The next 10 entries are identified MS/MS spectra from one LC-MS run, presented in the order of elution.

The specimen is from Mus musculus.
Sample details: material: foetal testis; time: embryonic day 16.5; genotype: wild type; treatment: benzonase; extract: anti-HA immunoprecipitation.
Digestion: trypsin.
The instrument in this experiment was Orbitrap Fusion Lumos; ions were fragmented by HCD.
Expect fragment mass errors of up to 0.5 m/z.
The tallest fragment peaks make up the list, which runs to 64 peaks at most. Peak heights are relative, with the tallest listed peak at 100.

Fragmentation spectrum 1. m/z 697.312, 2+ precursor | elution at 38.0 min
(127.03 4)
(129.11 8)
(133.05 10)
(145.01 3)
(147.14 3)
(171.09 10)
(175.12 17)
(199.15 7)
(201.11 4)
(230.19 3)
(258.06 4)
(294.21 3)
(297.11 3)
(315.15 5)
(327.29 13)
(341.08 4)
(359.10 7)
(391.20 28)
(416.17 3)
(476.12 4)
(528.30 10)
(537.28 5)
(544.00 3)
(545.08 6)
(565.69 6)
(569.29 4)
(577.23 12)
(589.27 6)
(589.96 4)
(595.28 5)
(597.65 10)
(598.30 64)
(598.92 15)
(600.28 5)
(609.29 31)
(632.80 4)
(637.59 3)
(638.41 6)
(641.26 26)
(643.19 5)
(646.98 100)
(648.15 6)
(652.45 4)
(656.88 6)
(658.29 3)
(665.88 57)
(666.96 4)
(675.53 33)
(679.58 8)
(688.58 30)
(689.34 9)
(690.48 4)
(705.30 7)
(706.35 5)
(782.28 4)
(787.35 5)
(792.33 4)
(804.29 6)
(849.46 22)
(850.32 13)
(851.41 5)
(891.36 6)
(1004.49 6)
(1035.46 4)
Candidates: {"TPC(cam)GEGSKTWDR": "99%"}
Modifications: carbamidomethylation on C3
Calculated monoisotopic mass: 1392.6092 Da
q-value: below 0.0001
Order not fixed by the main ion series: W10-D11
Peak identities:
(127.03 4) (none)
(129.11 8) (none)
(133.05 10) (none)
(145.01 3) (none)
(147.14 3) (none)
(171.09 10) (a2)
(175.12 17) (y1)
(199.15 7) (b2)
(201.11 4) (none)
(230.19 3) (none)
(258.06 4) (none)
(294.21 3) (none)
(297.11 3) (none)
(315.15 5) (none)
(327.29 13) (none)
(341.08 4) (b3-H2O)
(359.10 7) (b3)
(391.20 28) (none)
(416.17 3) (b4)
(476.12 4) (y3)
(528.30 10) (none)
(537.28 5) (none)
(544.00 3) (none)
(545.08 6) (b5)
(565.69 6) (none)
(569.29 4) (none)
(577.23 12) (y4)
(589.27 6) (none)
(589.96 4) (none)
(595.28 5) (none)
(597.65 10) (none)
(598.30 64) (y10^2)
(598.92 15) (none)
(600.28 5) (none)
(609.29 31) (none)
(632.80 4) (none)
(637.59 3) (none)
(638.41 6) (none)
(641.26 26) (none)
(643.19 5) (none)
(646.98 100) (y11^2)
(648.15 6) (none)
(652.45 4) (none)
(656.88 6) (none)
(658.29 3) (none)
(665.88 57) (none)
(666.96 4) (none)
(675.53 33) (none)
(679.58 8) (none)
(688.58 30) (parent-H2O^2)
(689.34 9) (none)
(690.48 4) (none)
(705.30 7) (y5)
(706.35 5) (none)
(782.28 4) (none)
(787.35 5) (none)
(792.33 4) (y6)
(804.29 6) (none)
(849.46 22) (y7)
(850.32 13) (y7 M+1)
(851.41 5) (none)
(891.36 6) (none)
(1004.49 6) (none)
(1035.46 4) (y9)

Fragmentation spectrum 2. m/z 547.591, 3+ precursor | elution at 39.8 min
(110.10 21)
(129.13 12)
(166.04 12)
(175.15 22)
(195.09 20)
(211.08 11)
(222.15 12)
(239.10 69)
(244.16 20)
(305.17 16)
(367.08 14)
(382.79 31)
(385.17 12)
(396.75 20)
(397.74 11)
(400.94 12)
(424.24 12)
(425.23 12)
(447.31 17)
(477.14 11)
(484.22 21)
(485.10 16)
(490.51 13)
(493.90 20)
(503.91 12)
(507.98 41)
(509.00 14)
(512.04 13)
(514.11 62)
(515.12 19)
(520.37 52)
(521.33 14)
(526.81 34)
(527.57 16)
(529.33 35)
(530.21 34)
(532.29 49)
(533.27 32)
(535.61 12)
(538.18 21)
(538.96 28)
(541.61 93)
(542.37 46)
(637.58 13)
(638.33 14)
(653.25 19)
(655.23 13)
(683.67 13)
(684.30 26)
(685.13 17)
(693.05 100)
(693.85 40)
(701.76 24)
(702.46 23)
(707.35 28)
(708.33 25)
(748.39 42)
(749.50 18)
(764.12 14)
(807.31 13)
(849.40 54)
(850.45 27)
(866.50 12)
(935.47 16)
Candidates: {"THQC(cam)QHTSEPLFR": "99%"}
Modifications: carbamidomethylation on C4
Calculated monoisotopic mass: 1639.7525 Da
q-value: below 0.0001
Order not fixed by the main ion series: C4-Q5, S8-E9, P10-F12
Peak identities:
(110.10 21) (Imm-H)
(129.13 12) (none)
(166.04 12) (none)
(175.15 22) (y1)
(195.09 20) (none)
(211.08 11) (a2)
(222.15 12) (none)
(239.10 69) (b2)
(244.16 20) (none)
(305.17 16) (y2-NH3)
(367.08 14) (b3)
(382.79 31) (none)
(385.17 12) (none)
(396.75 20) (b6^2)
(397.74 11) (none)
(400.94 12) (none)
(424.24 12) (none)
(425.23 12) (y7^2)
(447.31 17) (b7^2)
(477.14 11) (none)
(484.22 21) (none)
(485.10 16) (none)
(490.51 13) (none)
(493.90 20) (y8^2)
(503.91 12) (none)
(507.98 41) (none)
(509.00 14) (none)
(512.04 13) (none)
(514.11 62) (y12^3)
(515.12 19) (none)
(520.37 52) (none)
(521.33 14) (none)
(526.81 34) (none)
(527.57 16) (none)
(529.33 35) (none)
(530.21 34) (none)
(532.29 49) (y4)
(533.27 32) (none)
(535.61 12) (none)
(538.18 21) (none)
(538.96 28) (none)
(541.61 93) (parent-H2O^3)
(542.37 46) (none)
(637.58 13) (none)
(638.33 14) (none)
(653.25 19) (none)
(655.23 13) (b5)
(683.67 13) (none)
(684.30 26) (none)
(685.13 17) (none)
(693.05 100) (none)
(693.85 40) (none)
(701.76 24) (y11^2)
(702.46 23) (none)
(707.35 28) (none)
(708.33 25) (none)
(748.39 42) (y6)
(749.50 18) (y6 M+1)
(764.12 14) (none)
(807.31 13) (none)
(849.40 54) (y7)
(850.45 27) (y7 M+1)
(866.50 12) (none)
(935.47 16) (none)

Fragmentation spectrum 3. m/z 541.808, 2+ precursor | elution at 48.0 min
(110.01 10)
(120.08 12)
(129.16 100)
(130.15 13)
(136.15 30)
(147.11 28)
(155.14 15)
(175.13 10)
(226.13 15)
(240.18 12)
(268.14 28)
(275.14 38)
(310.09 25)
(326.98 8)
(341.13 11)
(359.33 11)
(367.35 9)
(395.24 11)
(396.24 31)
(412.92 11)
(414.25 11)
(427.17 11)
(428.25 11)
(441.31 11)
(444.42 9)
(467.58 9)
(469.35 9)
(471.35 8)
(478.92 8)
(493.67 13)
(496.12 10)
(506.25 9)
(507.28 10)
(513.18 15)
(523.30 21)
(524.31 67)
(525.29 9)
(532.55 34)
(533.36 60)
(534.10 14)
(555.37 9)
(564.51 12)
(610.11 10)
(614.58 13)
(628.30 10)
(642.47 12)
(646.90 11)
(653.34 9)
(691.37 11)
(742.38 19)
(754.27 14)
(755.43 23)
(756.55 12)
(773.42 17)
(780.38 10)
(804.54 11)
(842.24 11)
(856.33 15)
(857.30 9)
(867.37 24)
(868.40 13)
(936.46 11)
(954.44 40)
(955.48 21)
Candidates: {"KSLTETIYK": "99%"}
Modifications: none
Calculated monoisotopic mass: 1081.6019 Da
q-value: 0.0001
Order not fixed by the main ion series: T6-I7
Peak identities:
(110.01 10) (none)
(120.08 12) (none)
(129.16 100) (y1-H2O)
(130.15 13) (none)
(136.15 30) (Imm-Y)
(147.11 28) (y1)
(155.14 15) (none)
(175.13 10) (none)
(226.13 15) (none)
(240.18 12) (none)
(268.14 28) (none)
(275.14 38) (none)
(310.09 25) (y2)
(326.98 8) (none)
(341.13 11) (none)
(359.33 11) (none)
(367.35 9) (none)
(395.24 11) (none)
(396.24 31) (none)
(412.92 11) (none)
(414.25 11) (none)
(427.17 11) (none)
(428.25 11) (none)
(441.31 11) (none)
(444.42 9) (none)
(467.58 9) (none)
(469.35 9) (none)
(471.35 8) (none)
(478.92 8) (none)
(493.67 13) (none)
(496.12 10) (none)
(506.25 9) (y4-H2O)
(507.28 10) (none)
(513.18 15) (none)
(523.30 21) (none)
(524.31 67) (y4)
(525.29 9) (y4 M+1)
(532.55 34) (parent-H2O^2)
(533.36 60) (none)
(534.10 14) (none)
(555.37 9) (none)
(564.51 12) (none)
(610.11 10) (none)
(614.58 13) (none)
(628.30 10) (none)
(642.47 12) (none)
(646.90 11) (none)
(653.34 9) (y5)
(691.37 11) (none)
(742.38 19) (none)
(754.27 14) (y6)
(755.43 23) (b7-H2O)
(756.55 12) (b7-H2O M+1)
(773.42 17) (b7)
(780.38 10) (none)
(804.54 11) (none)
(842.24 11) (none)
(856.33 15) (none)
(857.30 9) (none)
(867.37 24) (y7)
(868.40 13) (y7 M+1)
(936.46 11) (b8)
(954.44 40) (y8)
(955.48 21) (y8 M+1)

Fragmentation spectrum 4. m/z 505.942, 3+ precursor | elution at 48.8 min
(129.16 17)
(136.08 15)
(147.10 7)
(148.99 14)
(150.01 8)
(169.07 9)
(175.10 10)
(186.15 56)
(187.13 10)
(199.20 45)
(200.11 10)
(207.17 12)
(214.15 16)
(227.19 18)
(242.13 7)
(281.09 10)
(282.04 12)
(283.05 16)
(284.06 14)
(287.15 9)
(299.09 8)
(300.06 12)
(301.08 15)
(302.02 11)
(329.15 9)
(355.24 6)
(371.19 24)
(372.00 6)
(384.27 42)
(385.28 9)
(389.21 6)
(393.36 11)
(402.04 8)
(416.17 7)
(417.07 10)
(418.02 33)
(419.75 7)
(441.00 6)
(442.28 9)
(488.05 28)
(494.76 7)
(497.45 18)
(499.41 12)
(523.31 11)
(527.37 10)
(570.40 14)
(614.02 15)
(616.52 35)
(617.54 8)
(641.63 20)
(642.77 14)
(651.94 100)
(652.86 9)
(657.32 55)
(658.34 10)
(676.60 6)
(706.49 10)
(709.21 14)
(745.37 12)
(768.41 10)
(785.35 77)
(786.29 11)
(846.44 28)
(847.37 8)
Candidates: {"NVAGEAKTQEVTLR": "99%"}
Modifications: none
Calculated monoisotopic mass: 1514.8053 Da
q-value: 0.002
Order not fixed by the main ion series: N1-V2, G4-E5, A6-K7, Q9-V11, T12-L13
Peak identities:
(129.16 17) (none)
(136.08 15) (none)
(147.10 7) (none)
(148.99 14) (none)
(150.01 8) (none)
(169.07 9) (none)
(175.10 10) (y1)
(186.15 56) (a2)
(187.13 10) (none)
(199.20 45) (none)
(200.11 10) (none)
(207.17 12) (none)
(214.15 16) (b2)
(227.19 18) (none)
(242.13 7) (none)
(281.09 10) (none)
(282.04 12) (none)
(283.05 16) (none)
(284.06 14) (none)
(287.15 9) (none)
(299.09 8) (none)
(300.06 12) (none)
(301.08 15) (none)
(302.02 11) (none)
(329.15 9) (none)
(355.24 6) (none)
(371.19 24) (y3-H2O)
(372.00 6) (y3-H2O M+1)
(384.27 42) (none)
(385.28 9) (none)
(389.21 6) (y3)
(393.36 11) (none)
(402.04 8) (none)
(416.17 7) (none)
(417.07 10) (none)
(418.02 33) (none)
(419.75 7) (none)
(441.00 6) (none)
(442.28 9) (none)
(488.05 28) (y8^2 or y4)
(494.76 7) (none)
(497.45 18) (none)
(499.41 12) (none)
(523.31 11) (y9^2)
(527.37 10) (none)
(570.40 14) (none)
(614.02 15) (none)
(616.52 35) (y11^2)
(617.54 8) (none)
(641.63 20) (none)
(642.77 14) (none)
(651.94 100) (y12^2)
(652.86 9) (none)
(657.32 55) (none)
(658.34 10) (none)
(676.60 6) (none)
(706.49 10) (none)
(709.21 14) (none)
(745.37 12) (y6)
(768.41 10) (none)
(785.35 77) (none)
(786.29 11) (none)
(846.44 28) (y7)
(847.37 8) (y7 M+1)

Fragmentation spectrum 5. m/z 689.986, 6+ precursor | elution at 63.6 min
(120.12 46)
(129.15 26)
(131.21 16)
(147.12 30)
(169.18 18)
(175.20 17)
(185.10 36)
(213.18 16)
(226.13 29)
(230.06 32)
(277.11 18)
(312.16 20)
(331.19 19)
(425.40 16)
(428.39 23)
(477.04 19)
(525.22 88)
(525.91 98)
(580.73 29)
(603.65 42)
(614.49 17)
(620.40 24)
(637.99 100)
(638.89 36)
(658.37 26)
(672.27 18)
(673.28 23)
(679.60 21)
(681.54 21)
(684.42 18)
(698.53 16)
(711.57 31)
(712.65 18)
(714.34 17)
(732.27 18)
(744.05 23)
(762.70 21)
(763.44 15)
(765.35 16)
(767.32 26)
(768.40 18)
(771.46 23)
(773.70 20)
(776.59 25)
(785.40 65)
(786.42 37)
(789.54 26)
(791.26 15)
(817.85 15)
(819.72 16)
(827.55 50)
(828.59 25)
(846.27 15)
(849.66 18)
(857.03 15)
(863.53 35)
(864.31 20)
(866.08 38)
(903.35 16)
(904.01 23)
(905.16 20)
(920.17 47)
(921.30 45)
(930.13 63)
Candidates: {"GSGEKPASAPVDDTESLHSQGEEEFEM(ox)PQPPHGHVLHR": "90%"}
Modifications: oxidation on M27
Calculated monoisotopic mass: 4133.8773 Da
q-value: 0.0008
Order not fixed by the main ion series: G1-E4, P6-S8, P10-E24, F25-E26, P28-P31, H32-V35
Peak identities:
(120.12 46) (Imm-F)
(129.15 26) (none)
(131.21 16) (none)
(147.12 30) (none)
(169.18 18) (none)
(175.20 17) (y1)
(185.10 36) (none)
(213.18 16) (y3^2)
(226.13 29) (none)
(230.06 32) (b5^2)
(277.11 18) (none)
(312.16 20) (y2)
(331.19 19) (b4)
(425.40 16) (y3)
(428.39 23) (y7^2)
(477.04 19) (none)
(525.22 88) (none)
(525.91 98) (none)
(580.73 29) (none)
(603.65 42) (none)
(614.49 17) (none)
(620.40 24) (none)
(637.99 100) (y11^2)
(638.89 36) (none)
(658.37 26) (none)
(672.27 18) (none)
(673.28 23) (none)
(679.60 21) (none)
(681.54 21) (none)
(684.42 18) (none)
(698.53 16) (none)
(711.57 31) (y12^2)
(712.65 18) (none)
(714.34 17) (b8)
(732.27 18) (none)
(744.05 23) (none)
(762.70 21) (none)
(763.44 15) (none)
(765.35 16) (none)
(767.32 26) (b9-H2O)
(768.40 18) (none)
(771.46 23) (none)
(773.70 20) (none)
(776.59 25) (none)
(785.40 65) (b9)
(786.42 37) (b9 M+1)
(789.54 26) (none)
(791.26 15) (none)
(817.85 15) (none)
(819.72 16) (none)
(827.55 50) (none)
(828.59 25) (none)
(846.27 15) (none)
(849.66 18) (y14^2)
(857.03 15) (none)
(863.53 35) (none)
(864.31 20) (none)
(866.08 38) (none)
(903.35 16) (none)
(904.01 23) (none)
(905.16 20) (none)
(920.17 47) (none)
(921.30 45) (none)
(930.13 63) (none)

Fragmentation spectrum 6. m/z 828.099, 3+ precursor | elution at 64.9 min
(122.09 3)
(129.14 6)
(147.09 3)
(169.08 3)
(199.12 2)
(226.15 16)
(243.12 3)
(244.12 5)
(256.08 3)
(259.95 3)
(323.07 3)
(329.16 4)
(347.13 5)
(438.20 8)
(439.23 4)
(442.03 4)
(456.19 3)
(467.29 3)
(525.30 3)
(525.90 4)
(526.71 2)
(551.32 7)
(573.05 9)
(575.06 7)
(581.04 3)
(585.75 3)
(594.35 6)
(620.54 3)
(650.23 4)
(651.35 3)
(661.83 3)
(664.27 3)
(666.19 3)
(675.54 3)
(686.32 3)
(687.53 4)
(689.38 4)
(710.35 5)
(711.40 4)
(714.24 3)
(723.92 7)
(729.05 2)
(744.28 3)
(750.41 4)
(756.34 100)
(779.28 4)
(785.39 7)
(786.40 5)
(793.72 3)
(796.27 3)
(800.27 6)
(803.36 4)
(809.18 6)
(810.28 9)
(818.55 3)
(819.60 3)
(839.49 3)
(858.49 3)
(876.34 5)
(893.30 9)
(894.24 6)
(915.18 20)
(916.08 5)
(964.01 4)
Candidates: {"ESPPQDPDENPKPVLEPLKGAPK": "90%"}
Modifications: none
Calculated monoisotopic mass: 2481.2751 Da
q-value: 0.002
Order not fixed by the main ion series: E1-S2, P3-D6, P7-N10, P11-L15, P17-A21
Peak identities:
(122.09 3) (none)
(129.14 6) (none)
(147.09 3) (y1)
(169.08 3) (none)
(199.12 2) (b2-H2O)
(226.15 16) (y2-H2O)
(243.12 3) (none)
(244.12 5) (y2)
(256.08 3) (none)
(259.95 3) (none)
(323.07 3) (none)
(329.16 4) (none)
(347.13 5) (none)
(438.20 8) (none)
(439.23 4) (none)
(442.03 4) (none)
(456.19 3) (none)
(467.29 3) (none)
(525.30 3) (none)
(525.90 4) (none)
(526.71 2) (none)
(551.32 7) (none)
(573.05 9) (none)
(575.06 7) (none)
(581.04 3) (none)
(585.75 3) (none)
(594.35 6) (none)
(620.54 3) (none)
(650.23 4) (none)
(651.35 3) (none)
(661.83 3) (none)
(664.27 3) (none)
(666.19 3) (none)
(675.54 3) (none)
(686.32 3) (none)
(687.53 4) (y13^2)
(689.38 4) (none)
(710.35 5) (y7)
(711.40 4) (none)
(714.24 3) (none)
(723.92 7) (none)
(729.05 2) (none)
(744.28 3) (none)
(750.41 4) (none)
(756.34 100) (y21^3)
(779.28 4) (none)
(785.39 7) (none)
(786.40 5) (none)
(793.72 3) (none)
(796.27 3) (none)
(800.27 6) (none)
(803.36 4) (none)
(809.18 6) (none)
(810.28 9) (none)
(818.55 3) (none)
(819.60 3) (none)
(839.49 3) (y8)
(858.49 3) (none)
(876.34 5) (none)
(893.30 9) (none)
(894.24 6) (none)
(915.18 20) (y17^2)
(916.08 5) (none)
(964.01 4) (none)

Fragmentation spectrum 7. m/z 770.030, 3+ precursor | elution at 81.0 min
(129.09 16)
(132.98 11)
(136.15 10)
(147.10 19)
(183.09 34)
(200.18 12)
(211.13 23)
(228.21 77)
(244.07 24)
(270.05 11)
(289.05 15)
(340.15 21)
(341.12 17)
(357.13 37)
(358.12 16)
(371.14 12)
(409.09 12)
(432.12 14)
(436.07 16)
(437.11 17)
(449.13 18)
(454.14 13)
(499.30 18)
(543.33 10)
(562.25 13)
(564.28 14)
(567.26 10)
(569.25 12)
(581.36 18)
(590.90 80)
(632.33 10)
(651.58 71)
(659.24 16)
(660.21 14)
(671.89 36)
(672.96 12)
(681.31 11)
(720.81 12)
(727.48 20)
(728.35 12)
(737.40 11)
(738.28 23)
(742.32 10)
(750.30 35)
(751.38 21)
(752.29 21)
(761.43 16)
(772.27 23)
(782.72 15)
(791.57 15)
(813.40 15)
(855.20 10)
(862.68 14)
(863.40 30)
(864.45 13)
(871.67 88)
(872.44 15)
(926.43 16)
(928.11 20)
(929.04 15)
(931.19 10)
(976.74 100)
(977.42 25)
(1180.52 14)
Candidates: {"INEPIC(cam)QC(cam)LPGYLGEKC(cam)EK": "99%"}
Modifications: carbamidomethylation on C6, carbamidomethylation on C8 and carbamidomethylation on C17
Calculated monoisotopic mass: 2307.0698 Da
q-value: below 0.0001
Order not fixed by the main ion series: I1-N2, C8-L9, P10-Y12, G14-E15, K16-E18
Peak identities:
(129.09 16) (y1-H2O)
(132.98 11) (none)
(136.15 10) (Imm-Y)
(147.10 19) (y1)
(183.09 34) (none)
(200.18 12) (a2)
(211.13 23) (b2-NH3)
(228.21 77) (b2)
(244.07 24) (none)
(270.05 11) (none)
(289.05 15) (none)
(340.15 21) (b3-NH3)
(341.12 17) (none)
(357.13 37) (b3)
(358.12 16) (none)
(371.14 12) (none)
(409.09 12) (none)
(432.12 14) (y11^3 or y7^2)
(436.07 16) (none)
(437.11 17) (none)
(449.13 18) (none)
(454.14 13) (b4)
(499.30 18) (none)
(543.33 10) (none)
(562.25 13) (none)
(564.28 14) (y4)
(567.26 10) (b5)
(569.25 12) (none)
(581.36 18) (none)
(590.90 80) (y10^2)
(632.33 10) (none)
(651.58 71) (y16^3)
(659.24 16) (none)
(660.21 14) (none)
(671.89 36) (none)
(672.96 12) (none)
(681.31 11) (none)
(720.81 12) (none)
(727.48 20) (y12^2)
(728.35 12) (none)
(737.40 11) (none)
(738.28 23) (none)
(742.32 10) (none)
(750.30 35) (y6)
(751.38 21) (y6 M+1)
(752.29 21) (none)
(761.43 16) (none)
(772.27 23) (none)
(782.72 15) (none)
(791.57 15) (y13^2)
(813.40 15) (none)
(855.20 10) (none)
(862.68 14) (none)
(863.40 30) (y7)
(864.45 13) (y7 M+1)
(871.67 88) (y14^2)
(872.44 15) (none)
(926.43 16) (none)
(928.11 20) (y15^2 or b16-H2O^2)
(929.04 15) (none)
(931.19 10) (none)
(976.74 100) (y16^2)
(977.42 25) (none)
(1180.52 14) (y10)

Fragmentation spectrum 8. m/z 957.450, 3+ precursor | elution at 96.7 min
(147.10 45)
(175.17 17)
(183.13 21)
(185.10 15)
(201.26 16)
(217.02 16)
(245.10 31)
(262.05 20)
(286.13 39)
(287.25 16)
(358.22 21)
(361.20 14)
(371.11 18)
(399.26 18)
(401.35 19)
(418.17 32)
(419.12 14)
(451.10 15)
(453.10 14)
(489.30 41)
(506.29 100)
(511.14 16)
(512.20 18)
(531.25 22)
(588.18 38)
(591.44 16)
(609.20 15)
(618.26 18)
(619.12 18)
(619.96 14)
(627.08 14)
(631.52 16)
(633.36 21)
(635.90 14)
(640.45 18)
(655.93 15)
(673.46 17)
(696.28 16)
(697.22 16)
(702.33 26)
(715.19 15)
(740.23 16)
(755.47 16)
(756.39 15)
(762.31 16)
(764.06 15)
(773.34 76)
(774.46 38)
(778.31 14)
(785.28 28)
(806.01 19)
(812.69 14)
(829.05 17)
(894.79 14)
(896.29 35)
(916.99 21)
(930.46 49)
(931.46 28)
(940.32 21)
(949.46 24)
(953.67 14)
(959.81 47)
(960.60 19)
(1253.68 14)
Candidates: {"GDLIILDHDTGEQVM(ox)NSGWANGINER": "99%"}
Modifications: oxidation on M15
Calculated monoisotopic mass: 2869.3301 Da
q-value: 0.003
Order not fixed by the main ion series: G1-L3, L6-E12, Q13-W19, N24-E25
Peak identities:
(147.10 45) (none)
(175.17 17) (y1)
(183.13 21) (none)
(185.10 15) (none)
(201.26 16) (none)
(217.02 16) (none)
(245.10 31) (none)
(262.05 20) (none)
(286.13 39) (b3)
(287.25 16) (none)
(358.22 21) (none)
(361.20 14) (none)
(371.11 18) (none)
(399.26 18) (b4)
(401.35 19) (none)
(418.17 32) (y3)
(419.12 14) (none)
(451.10 15) (none)
(453.10 14) (none)
(489.30 41) (none)
(506.29 100) (none)
(511.14 16) (none)
(512.20 18) (b5)
(531.25 22) (y4)
(588.18 38) (y5)
(591.44 16) (none)
(609.20 15) (none)
(618.26 18) (none)
(619.12 18) (none)
(619.96 14) (none)
(627.08 14) (none)
(631.52 16) (none)
(633.36 21) (none)
(635.90 14) (none)
(640.45 18) (b12^2)
(655.93 15) (none)
(673.46 17) (none)
(696.28 16) (none)
(697.22 16) (none)
(702.33 26) (y6)
(715.19 15) (none)
(740.23 16) (none)
(755.47 16) (none)
(756.39 15) (none)
(762.31 16) (none)
(764.06 15) (none)
(773.34 76) (y7)
(774.46 38) (y7 M+1)
(778.31 14) (none)
(785.28 28) (none)
(806.01 19) (none)
(812.69 14) (none)
(829.05 17) (none)
(894.79 14) (none)
(896.29 35) (none)
(916.99 21) (none)
(930.46 49) (none)
(931.46 28) (none)
(940.32 21) (none)
(949.46 24) (none)
(953.67 14) (none)
(959.81 47) (none)
(960.60 19) (none)
(1253.68 14) (none)

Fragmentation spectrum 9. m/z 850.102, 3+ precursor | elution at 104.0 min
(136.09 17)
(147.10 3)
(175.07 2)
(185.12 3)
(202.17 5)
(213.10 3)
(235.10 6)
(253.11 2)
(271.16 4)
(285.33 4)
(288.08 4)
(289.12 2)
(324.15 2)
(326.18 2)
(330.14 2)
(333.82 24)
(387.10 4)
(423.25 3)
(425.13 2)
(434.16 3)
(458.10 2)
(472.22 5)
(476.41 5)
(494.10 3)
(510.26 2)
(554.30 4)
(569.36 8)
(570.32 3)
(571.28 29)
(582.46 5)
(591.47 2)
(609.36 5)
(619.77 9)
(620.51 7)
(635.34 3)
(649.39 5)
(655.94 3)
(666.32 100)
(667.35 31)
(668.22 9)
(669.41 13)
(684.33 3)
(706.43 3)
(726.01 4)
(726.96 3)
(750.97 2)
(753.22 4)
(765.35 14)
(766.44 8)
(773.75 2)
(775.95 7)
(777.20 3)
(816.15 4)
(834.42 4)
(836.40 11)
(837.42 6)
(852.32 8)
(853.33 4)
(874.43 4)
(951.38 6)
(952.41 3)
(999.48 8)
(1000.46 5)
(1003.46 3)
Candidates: {"VLPPEVADGSVVDDGVYAVPPPAER": "90%"}
Modifications: none
Calculated monoisotopic mass: 2547.2857 Da
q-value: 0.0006
Order not fixed by the main ion series: V1-L2, P3-V6, D8-V16, P22-E24
Peak identities:
(136.09 17) (Imm-Y)
(147.10 3) (none)
(175.07 2) (y1)
(185.12 3) (a2)
(202.17 5) (none)
(213.10 3) (b2)
(235.10 6) (none)
(253.11 2) (none)
(271.16 4) (none)
(285.33 4) (none)
(288.08 4) (none)
(289.12 2) (none)
(324.15 2) (none)
(326.18 2) (none)
(330.14 2) (none)
(333.82 24) (y6^2)
(387.10 4) (none)
(423.25 3) (none)
(425.13 2) (none)
(434.16 3) (none)
(458.10 2) (none)
(472.22 5) (y4)
(476.41 5) (none)
(494.10 3) (none)
(510.26 2) (none)
(554.30 4) (none)
(569.36 8) (y5)
(570.32 3) (y5 M+1)
(571.28 29) (none)
(582.46 5) (none)
(591.47 2) (none)
(609.36 5) (none)
(619.77 9) (none)
(620.51 7) (none)
(635.34 3) (b6)
(649.39 5) (none)
(655.94 3) (none)
(666.32 100) (y6)
(667.35 31) (y6 M+1)
(668.22 9) (none)
(669.41 13) (none)
(684.33 3) (none)
(706.43 3) (b7)
(726.01 4) (none)
(726.96 3) (none)
(750.97 2) (none)
(753.22 4) (none)
(765.35 14) (y7)
(766.44 8) (none)
(773.75 2) (none)
(775.95 7) (none)
(777.20 3) (none)
(816.15 4) (none)
(834.42 4) (none)
(836.40 11) (y8)
(837.42 6) (y8 M+1)
(852.32 8) (none)
(853.33 4) (none)
(874.43 4) (none)
(951.38 6) (none)
(952.41 3) (none)
(999.48 8) (y9)
(1000.46 5) (y9 M+1)
(1003.46 3) (none)

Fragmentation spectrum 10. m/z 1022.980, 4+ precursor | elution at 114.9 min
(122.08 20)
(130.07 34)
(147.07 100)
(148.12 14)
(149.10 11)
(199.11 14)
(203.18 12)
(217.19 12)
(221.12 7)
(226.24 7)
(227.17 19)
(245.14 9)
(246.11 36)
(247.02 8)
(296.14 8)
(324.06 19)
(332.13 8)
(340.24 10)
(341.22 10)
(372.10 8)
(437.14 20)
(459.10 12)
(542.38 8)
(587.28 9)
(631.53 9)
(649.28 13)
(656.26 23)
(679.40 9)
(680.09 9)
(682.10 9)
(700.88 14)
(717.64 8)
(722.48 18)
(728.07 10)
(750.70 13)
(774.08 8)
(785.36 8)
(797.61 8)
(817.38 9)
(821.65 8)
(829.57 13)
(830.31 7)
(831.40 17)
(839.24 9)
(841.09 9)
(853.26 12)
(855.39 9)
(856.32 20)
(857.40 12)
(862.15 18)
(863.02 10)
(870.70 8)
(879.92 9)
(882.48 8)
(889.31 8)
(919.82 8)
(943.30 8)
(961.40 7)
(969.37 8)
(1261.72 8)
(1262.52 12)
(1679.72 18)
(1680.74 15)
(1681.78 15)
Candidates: {"ADDTFEALRIEPFSSPPELPDVM(ox)KPQDSGGSANEQAVQ": "90%"}
Modifications: oxidation on M23
Calculated monoisotopic mass: 4087.8957 Da
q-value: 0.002
Order not fixed by the main ion series: A1-E6, A7-E11, F13-S15, P17-A36
Peak identities:
(122.08 20) (none)
(130.07 34) (y1-NH3)
(147.07 100) (y1)
(148.12 14) (none)
(149.10 11) (none)
(199.11 14) (none)
(203.18 12) (none)
(217.19 12) (none)
(221.12 7) (none)
(226.24 7) (none)
(227.17 19) (none)
(245.14 9) (none)
(246.11 36) (y2)
(247.02 8) (none)
(296.14 8) (none)
(324.06 19) (none)
(332.13 8) (none)
(340.24 10) (b6^2)
(341.22 10) (none)
(372.10 8) (none)
(437.14 20) (none)
(459.10 12) (none)
(542.38 8) (none)
(587.28 9) (none)
(631.53 9) (b11^2)
(649.28 13) (none)
(656.26 23) (none)
(679.40 9) (b6)
(680.09 9) (b12^2)
(682.10 9) (none)
(700.88 14) (none)
(717.64 8) (none)
(722.48 18) (none)
(728.07 10) (none)
(750.70 13) (none)
(774.08 8) (none)
(785.36 8) (none)
(797.61 8) (none)
(817.38 9) (none)
(821.65 8) (none)
(829.57 13) (none)
(830.31 7) (none)
(831.40 17) (none)
(839.24 9) (none)
(841.09 9) (none)
(853.26 12) (none)
(855.39 9) (none)
(856.32 20) (none)
(857.40 12) (none)
(862.15 18) (none)
(863.02 10) (none)
(870.70 8) (none)
(879.92 9) (none)
(882.48 8) (none)
(889.31 8) (b16^2)
(919.82 8) (none)
(943.30 8) (y10-NH3)
(961.40 7) (none)
(969.37 8) (none)
(1261.72 8) (b11)
(1262.52 12) (none)
(1679.72 18) (b15)
(1680.74 15) (b15 M+1)
(1681.78 15) (none)